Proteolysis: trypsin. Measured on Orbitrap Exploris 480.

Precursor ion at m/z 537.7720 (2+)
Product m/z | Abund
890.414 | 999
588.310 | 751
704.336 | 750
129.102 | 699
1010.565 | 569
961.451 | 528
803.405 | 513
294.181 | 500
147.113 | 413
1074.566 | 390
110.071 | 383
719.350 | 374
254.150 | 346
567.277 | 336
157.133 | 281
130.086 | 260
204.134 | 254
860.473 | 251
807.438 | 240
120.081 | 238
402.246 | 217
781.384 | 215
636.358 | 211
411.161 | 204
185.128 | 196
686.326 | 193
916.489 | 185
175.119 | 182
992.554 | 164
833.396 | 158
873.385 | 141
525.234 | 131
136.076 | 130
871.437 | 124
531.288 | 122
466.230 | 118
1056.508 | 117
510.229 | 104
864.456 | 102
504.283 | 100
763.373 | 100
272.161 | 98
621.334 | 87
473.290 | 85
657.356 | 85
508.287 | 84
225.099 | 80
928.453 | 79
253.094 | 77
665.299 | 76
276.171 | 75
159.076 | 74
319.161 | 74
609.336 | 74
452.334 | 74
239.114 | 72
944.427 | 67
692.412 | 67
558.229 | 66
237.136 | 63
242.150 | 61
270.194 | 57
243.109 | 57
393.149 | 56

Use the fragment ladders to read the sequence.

The neutral mass of the precursor (m/z 537.7720, 2+) is 1073.529 Da.

Reading the y ions from the C-terminus, with water plus a proton (19.018) as the start:
y1 175.119: +156.101 = R
y ion 402.246: +227.127 = a gap, perhaps A + R, or L/I + N, or Q + V
y ion 531.288: +129.042 = E
y ion 588.310: +57.022 = G
y ion 719.350: +131.040 = M
y ion 833.396: +114.046 = N
y ion 890.414: +57.018 = G
y ion 961.451: +71.037 = A
Between the last y ion and the whole peptide (MH+): 113.09 = L/I

b series, read from the N-terminus, beginning at a proton (1.007):
b2 185.128: +184.121 = a gap, perhaps A + L/I
b3 242.150: +57.022 = G

Result: LAGNMGE[227.127]R, incomplete where a mass is shown. Mass does not tell L from I, so L stands for either.

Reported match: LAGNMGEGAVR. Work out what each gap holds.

GAV weighs 227.127, for the gap of 227.127.
The peptide's calculated mass is 1073.529 Da.

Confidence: very strong, 99%
Peak labels: 157.133 is a2; 175.119 is y1; 185.128 is b2; 242.150 is b3; 243.109 is internal-AGN; 402.246 is y4; 531.288 is y5; 588.310 is y6; 719.350 is y7; 833.396 is y8; 873.385 is y9-NH3; 890.414 is y9; 944.427 is y10-NH3; 961.451 is y10